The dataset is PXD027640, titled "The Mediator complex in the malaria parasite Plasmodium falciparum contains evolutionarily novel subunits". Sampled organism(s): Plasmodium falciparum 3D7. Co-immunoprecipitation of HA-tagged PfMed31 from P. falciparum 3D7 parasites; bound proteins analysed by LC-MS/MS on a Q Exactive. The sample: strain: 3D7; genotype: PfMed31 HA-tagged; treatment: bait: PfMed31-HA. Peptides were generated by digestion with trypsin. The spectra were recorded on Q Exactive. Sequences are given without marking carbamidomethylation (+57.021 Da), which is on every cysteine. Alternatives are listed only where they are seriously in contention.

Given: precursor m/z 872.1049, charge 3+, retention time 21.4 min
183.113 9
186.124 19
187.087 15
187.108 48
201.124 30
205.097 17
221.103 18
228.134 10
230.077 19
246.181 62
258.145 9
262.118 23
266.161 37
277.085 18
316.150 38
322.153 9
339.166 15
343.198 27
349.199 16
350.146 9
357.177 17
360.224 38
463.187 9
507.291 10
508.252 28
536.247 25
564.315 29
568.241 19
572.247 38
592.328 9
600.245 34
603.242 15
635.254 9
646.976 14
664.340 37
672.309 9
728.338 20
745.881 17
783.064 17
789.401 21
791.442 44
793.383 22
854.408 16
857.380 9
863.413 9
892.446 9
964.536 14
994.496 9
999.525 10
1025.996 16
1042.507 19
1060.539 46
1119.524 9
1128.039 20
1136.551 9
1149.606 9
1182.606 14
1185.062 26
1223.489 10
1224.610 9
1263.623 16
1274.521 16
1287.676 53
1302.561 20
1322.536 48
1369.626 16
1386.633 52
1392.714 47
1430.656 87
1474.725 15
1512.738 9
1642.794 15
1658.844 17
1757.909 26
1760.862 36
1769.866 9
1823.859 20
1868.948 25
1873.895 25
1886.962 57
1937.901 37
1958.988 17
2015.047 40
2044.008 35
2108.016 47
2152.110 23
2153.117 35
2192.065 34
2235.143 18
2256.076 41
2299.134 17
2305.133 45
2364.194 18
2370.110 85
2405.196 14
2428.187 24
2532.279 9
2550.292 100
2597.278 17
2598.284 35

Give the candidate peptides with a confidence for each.
SVEM(ox)HKEVLEEARPGDNIGFNVK 0.99

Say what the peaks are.
y(2) 246.181
y(3) 360.224
y(4) 507.291
y(5) 564.315
y(7) 791.442
y(10) 1060.539
y(12) 1287.676
y(15) 1658.844
y(16) 1757.909
y(17) 1886.962
y(18) 2015.047
y(19) 2152.110
y(20) 2299.134
y(21) 2428.187
b(2) 187.108
b(3) 316.150
b(4) 463.187
b(5) 600.245
b(6) 728.338
b(7) 857.380
b(16) 1823.859
b(17) 1937.901
b(18)²⁺ 1025.996
b(19) 2108.016
b(20)²⁺ 1128.039
b(21)²⁺ 1185.062
y(3)-NH3 343.198
y(17)-H2O 1868.948
y(18)-NH3²⁺ 999.525
y(20)-CH4SO 2235.143
y(21)-CH4SO 2364.194
b(5)-CH4SO 536.247
b(6)-CH4SO 664.340
b(7)-CH4SO 793.383
b(8)-CH4SO 892.446
b(11)-CH4SO 1263.623
b(17)-CH4SO 1873.895
b(19)-CH4SO 2044.008
b(20)-NH3²⁺ 1119.524
a(5) 572.247
y(19) iso1 2153.117

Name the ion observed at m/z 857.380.
That's b(7) at m/z 857.380, in other words the first 7 residues (SVEMHKE), charge 1+.